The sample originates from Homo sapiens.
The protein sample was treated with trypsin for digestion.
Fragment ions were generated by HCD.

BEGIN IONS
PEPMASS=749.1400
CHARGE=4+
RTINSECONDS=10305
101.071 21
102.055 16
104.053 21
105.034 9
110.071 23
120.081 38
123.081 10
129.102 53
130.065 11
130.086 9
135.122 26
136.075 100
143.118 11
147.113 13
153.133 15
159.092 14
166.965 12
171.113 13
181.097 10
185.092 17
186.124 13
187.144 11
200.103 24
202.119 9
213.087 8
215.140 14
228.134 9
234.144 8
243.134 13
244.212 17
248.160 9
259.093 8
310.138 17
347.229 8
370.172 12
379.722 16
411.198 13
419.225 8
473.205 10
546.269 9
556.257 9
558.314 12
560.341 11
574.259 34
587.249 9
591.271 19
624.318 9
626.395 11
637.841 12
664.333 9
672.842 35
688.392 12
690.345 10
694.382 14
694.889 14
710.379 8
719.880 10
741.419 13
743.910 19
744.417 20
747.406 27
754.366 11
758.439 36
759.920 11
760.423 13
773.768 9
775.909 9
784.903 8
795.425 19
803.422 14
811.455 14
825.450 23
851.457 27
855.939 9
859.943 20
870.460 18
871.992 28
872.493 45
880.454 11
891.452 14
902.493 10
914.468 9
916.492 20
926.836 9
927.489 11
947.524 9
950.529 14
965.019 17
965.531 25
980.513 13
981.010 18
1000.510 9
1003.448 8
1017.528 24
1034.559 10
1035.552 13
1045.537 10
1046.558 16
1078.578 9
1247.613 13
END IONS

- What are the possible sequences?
  RLGSLVDEFKELVYPPDYNPEGKVTK (90%)

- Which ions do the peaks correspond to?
  - 102.055: Imm-E
- 120.081: Imm-F
- 129.102: y1-H2O
- 130.086: y1-NH3
- 136.075: Imm-Y
- 147.113: y1
- 248.160: y2
- 310.138: PPD internal
- 347.229: y3
- 379.722: y7(2+)
- 473.205: YPPD internal
- 587.249: PPDYN internal
- 624.318: y11(2+)
- 626.395: b6
- 637.841: b11(2+)
- 664.333: y12-NH3(2+)
- 672.842: y12(2+)
- 694.382: b12(2+)
- 694.889: b12(2+)+i
- 741.419: b7
- 743.910: b13(2+)
- 744.417: b13(2+)+i
- 754.366: y13(2+)
- 758.439: y7
- 825.450: b14(2+)
- 851.457: y15-H2O(2+)
- 870.460: b8
- 872.493: y8
- 980.513: y17-NH3(2+)
- 981.010: y17-NH3(2+)+i
- 1000.510: b9-NH3
- 1017.528: b9
- 1035.552: y9
- 1247.613: y11

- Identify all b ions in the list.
  b6, b7, b8, b9, b11, b12, b13 and b14.